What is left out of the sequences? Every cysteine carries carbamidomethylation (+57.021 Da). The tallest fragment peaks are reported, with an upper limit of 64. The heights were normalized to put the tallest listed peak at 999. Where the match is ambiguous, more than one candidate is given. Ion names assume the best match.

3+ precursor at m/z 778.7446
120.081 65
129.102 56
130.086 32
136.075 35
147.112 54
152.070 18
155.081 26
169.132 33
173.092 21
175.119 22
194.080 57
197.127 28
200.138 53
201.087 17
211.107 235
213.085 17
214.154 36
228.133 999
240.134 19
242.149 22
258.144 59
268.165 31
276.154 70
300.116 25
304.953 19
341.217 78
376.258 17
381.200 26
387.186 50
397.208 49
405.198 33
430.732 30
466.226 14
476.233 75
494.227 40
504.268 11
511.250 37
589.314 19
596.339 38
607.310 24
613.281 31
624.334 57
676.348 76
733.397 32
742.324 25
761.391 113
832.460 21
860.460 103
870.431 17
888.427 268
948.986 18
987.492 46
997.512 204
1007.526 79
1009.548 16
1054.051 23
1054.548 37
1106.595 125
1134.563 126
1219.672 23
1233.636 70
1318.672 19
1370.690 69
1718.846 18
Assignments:
147.112,y1
276.154,y2
405.198,y3
476.233,y4
589.314,y5
676.348,y6
888.427,y8
987.492,y9
1134.563,y10
1233.636,y11
1370.690,y12
948.986,y17(2+)
997.512,y18(2+)
1054.051,y19(2+)
228.133,b2
341.217,b3
129.102,y1-H2O
130.086,y1-NH3
258.144,y2-H2O
387.186,y3-H2O
211.107,b2-NH3
200.138,a2
155.081,internal-PG
169.132,internal-VP-CO
173.092,internal-AE-CO
197.127,internal-VP
201.087,internal-AE
213.085,internal-PD
214.154,internal-QI-CO
242.149,internal-QI
268.165,internal-IPG
300.116,internal-PDS
397.208,internal-PGLE
511.250,internal-PGLEN
613.281,internal-PDSLAE
624.334,internal-PGLENL
120.081,immonium F
1054.548,y19(2+) M+1
Likeliest peptide: VQIPGLENLHVFVPDSLAEEK (confident)
Formula: C106H168N26O33
Share of listed intensity explained: 77%
Neutral mass: 2333.212 Da

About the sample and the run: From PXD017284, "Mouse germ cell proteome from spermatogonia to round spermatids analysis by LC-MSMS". The specimen is from Mus musculus. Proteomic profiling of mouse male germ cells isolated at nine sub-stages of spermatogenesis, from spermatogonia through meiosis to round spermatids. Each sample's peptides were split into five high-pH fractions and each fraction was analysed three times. Experimental condition: material: male germ cells; fraction: fraction 3. Digestion: trypsin. Spectra were recorded on Q Exactive HF using HCD fragmentation.